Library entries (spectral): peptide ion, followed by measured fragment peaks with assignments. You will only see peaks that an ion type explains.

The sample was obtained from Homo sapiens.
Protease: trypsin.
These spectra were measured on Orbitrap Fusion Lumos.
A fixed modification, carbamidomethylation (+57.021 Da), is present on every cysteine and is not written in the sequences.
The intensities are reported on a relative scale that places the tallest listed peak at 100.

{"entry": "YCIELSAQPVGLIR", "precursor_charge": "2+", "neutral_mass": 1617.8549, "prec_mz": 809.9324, "masses": [136.08, 175.12, 197.13, 215.14, 243.13, 246.13, 274.12, 288.20, 296.11, 324.10, 403.16, 437.18, 458.30, 566.23, 637.41, 654.43, 782.49, 853.53, 940.56, 1053.64, 1164.67, 1182.68, 1295.77], "heights": [42.4, 21.3, 5.8, 12.6, 7.5, 10.8, 8.8, 4.9, 7.7, 71.5, 15.2, 17.7, 8.6, 14.3, 6.7, 53.0, 16.9, 46.1, 100.0, 63.5, 6.9, 71.1, 55.4], "assignment": ["immonium Y", "y1", "internal PV", "internal IE-CO", "internal IE", "internal CI-CO", "internal CI", "y2", "a2", "b2", "internal CIE", "b3", "y4", "b4", "y6-NH3", "y6", "y7", "y8", "y9", "y10", "y11-H2O", "y11", "y12"]}
How sure: firm, 99%

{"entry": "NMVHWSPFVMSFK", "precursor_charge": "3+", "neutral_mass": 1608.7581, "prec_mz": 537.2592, "masses": [147.11, 159.09, 294.18, 306.17, 381.21, 512.25, 611.32, 755.33, 758.39, 855.45], "heights": [31.3, 25.6, 21.6, 25.8, 41.4, 67.3, 100.0, 30.6, 36.7, 24.8], "assignment": ["y1", "immonium W", "y2", "y5²⁺", "y3", "y4", "y5", "b6", "y6", "y7"]}
How sure: firm, 99%

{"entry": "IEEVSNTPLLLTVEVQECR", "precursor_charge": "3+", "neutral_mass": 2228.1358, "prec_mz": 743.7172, "masses": [173.13, 175.12, 183.15, 201.12, 211.14, 215.14, 229.12, 243.13, 303.13, 335.15, 372.18, 464.19, 592.25, 691.32, 773.36, 820.36, 919.43, 983.50, 1020.47, 1133.56, 1246.63], "heights": [13.2, 17.7, 19.6, 12.6, 12.1, 31.1, 9.2, 38.9, 8.8, 23.9, 16.8, 17.9, 38.8, 63.0, 24.6, 100.0, 64.6, 28.6, 95.2, 44.5, 15.3], "assignment": ["internal TV-CO", "y1", "internal PL-CO", "internal TV", "internal PL", "a2", "internal EV", "b2", "internal SNT", "y2", "b3", "y3", "y4", "y5", "b7", "y6", "y7", "b9", "y8", "y9", "y10"]}
How sure: firm, 99%

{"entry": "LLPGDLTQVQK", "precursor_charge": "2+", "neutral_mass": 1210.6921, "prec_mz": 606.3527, "masses": [129.10, 130.09, 147.11, 199.18, 227.17, 258.14, 270.11, 275.17, 374.24, 383.19, 493.27, 502.29, 603.34, 612.30, 716.43, 831.46, 888.48, 985.53], "heights": [18.3, 9.5, 13.7, 42.4, 9.4, 7.7, 21.8, 7.1, 7.6, 8.1, 100.0, 7.4, 15.3, 10.5, 10.2, 15.4, 48.2, 53.8], "assignment": ["y1-H2O", "y1-NH3", "y1", "a2", "b2", "y2-NH3", "internal PGD", "y2", "y3", "internal LPGD", "y9²⁺", "y4", "y5", "internal PGDLTQ", "y6", "y7", "y8", "y9"]}
How sure: firm, 99%

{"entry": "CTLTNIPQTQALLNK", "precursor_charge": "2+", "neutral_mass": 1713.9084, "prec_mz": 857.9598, "masses": [215.14, 216.10, 226.12, 234.09, 244.07, 261.15, 262.08, 311.17, 327.17, 329.18, 357.16, 374.24, 375.17, 455.22, 458.21, 476.22, 487.32, 526.26, 558.36, 572.25, 590.26, 611.35, 639.34, 685.33, 686.32, 703.34, 787.47, 994.56, 995.55, 1012.58, 1125.66, 1239.70, 1340.75], "heights": [5.9, 4.1, 7.8, 10.6, 16.4, 10.7, 20.6, 3.9, 4.9, 7.8, 19.1, 7.1, 11.0, 8.1, 9.3, 6.9, 7.7, 12.3, 8.4, 8.2, 6.9, 5.6, 14.5, 4.2, 8.4, 9.5, 7.9, 3.3, 7.9, 100.0, 8.6, 8.6, 10.4], "assignment": ["internal TL", "internal TN", "internal PQ", "a2", "b2-H2O", "y2", "b2", "internal LTN-H2O", "internal PQT", "internal LTN", "b3-H2O", "y3", "b3", "internal PQTQ", "b4-H2O", "b4", "y4", "internal PQTQA", "y5", "b5-H2O", "b5", "y11-H2O²⁺", "internal PQTQAL", "b6-H2O", "b6-NH3", "b6", "y7", "y9-H2O", "y9-NH3", "y9", "y10", "y11", "y12"]}
How sure: firm, 99%